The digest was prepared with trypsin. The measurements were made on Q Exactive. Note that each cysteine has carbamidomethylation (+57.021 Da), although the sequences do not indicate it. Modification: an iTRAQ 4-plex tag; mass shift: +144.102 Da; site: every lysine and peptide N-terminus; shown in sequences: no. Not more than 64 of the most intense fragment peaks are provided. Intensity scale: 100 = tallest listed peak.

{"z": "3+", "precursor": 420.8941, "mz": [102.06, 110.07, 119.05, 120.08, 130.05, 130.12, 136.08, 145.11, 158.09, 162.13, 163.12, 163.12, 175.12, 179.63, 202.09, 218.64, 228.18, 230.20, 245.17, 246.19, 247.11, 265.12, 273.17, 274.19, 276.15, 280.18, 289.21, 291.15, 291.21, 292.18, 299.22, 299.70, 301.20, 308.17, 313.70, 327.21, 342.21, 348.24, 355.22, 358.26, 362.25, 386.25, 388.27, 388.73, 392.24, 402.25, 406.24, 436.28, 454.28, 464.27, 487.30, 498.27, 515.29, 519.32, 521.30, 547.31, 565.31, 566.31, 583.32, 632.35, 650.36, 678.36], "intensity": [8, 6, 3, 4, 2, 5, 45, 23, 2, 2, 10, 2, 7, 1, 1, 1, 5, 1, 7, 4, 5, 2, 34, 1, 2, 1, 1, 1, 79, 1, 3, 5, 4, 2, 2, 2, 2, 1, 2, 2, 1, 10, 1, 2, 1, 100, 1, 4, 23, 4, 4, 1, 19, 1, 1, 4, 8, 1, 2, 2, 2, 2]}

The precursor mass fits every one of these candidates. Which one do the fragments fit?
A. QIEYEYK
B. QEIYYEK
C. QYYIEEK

Choice A, QIEYEYK. How many b and y ions match? 7 for A, 5 for B and 2 for C.

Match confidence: 0.99
Peaks accounted for: Imm-E (102.06), Imm-Y (136.08), tag ion (145.11), a(1) (245.17), b(1) (273.17), y(1)-NH3 (274.19), y(1) (291.21), a(2) (358.26), b(2) (386.25), y(2) (454.28), a(3) (487.30), b(3)-NH3 (498.27), b(3) (515.29), y(3)-H2O (565.31), y(3) (583.32), a(4) (650.36), b(4) (678.36)